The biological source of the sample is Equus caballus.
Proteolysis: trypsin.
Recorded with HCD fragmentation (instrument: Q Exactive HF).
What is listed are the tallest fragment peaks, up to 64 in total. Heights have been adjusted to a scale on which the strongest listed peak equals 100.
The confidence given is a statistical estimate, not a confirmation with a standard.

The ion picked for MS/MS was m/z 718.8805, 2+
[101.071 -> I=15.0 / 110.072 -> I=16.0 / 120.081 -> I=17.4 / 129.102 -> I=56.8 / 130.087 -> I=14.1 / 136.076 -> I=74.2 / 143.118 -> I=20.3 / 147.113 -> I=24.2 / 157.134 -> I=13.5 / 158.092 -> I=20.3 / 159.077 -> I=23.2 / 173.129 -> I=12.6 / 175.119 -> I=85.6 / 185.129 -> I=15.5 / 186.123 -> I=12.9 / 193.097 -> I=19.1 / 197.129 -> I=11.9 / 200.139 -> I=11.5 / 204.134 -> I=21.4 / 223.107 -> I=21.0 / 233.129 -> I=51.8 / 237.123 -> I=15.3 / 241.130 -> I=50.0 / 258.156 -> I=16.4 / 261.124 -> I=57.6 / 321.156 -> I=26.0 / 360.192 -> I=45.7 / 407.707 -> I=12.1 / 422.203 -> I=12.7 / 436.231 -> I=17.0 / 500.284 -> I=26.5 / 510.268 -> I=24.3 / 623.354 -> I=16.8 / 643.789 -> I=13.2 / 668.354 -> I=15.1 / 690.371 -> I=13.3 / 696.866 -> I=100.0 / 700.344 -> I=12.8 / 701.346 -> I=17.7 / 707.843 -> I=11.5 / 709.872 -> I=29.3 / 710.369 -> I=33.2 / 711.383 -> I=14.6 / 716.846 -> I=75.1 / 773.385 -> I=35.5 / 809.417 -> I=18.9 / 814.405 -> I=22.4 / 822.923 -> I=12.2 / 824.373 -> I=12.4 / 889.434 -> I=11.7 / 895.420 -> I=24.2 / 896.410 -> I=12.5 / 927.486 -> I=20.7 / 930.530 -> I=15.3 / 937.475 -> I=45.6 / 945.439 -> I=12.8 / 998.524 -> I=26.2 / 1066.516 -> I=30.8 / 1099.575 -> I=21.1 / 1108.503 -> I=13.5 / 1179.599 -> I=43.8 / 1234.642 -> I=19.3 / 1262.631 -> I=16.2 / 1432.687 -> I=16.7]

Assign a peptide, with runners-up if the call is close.
TRLEQE[+57.0215]IATYR
Reliability: 90%

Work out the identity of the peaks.
175.119 y1, 136.076 imm(Y), 241.130 b2-17, 937.475 y7, 1179.599 y9, 710.369 prec-17^2, 1066.516 y8, 709.872 prec-18^2, 500.284 b4, 998.524 b8, 321.156 y2-17, 510.268 y4, 814.405 b6, 1099.575 b9, 927.486 b7, 158.092 y1-17, 1234.642 a10, 809.417 y6, 623.354 y5, 258.156 b2, 1262.631 b10, 185.129 int IA, 668.354 y10^2, 101.071 imm(Q), 157.134 int IA-28, 422.203 y3-17, 407.707 b6^2

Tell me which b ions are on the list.
b2, b4, b6, b7, b8, b9 and b10.

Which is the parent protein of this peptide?
Keratin, type I cytoskeletal 14 (KRT14, P02533, Homo sapiens), residues 406 to 416; it is shared, with other genes numbering 6.

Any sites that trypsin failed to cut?
Cleavage did not occur after R2; the total is 1.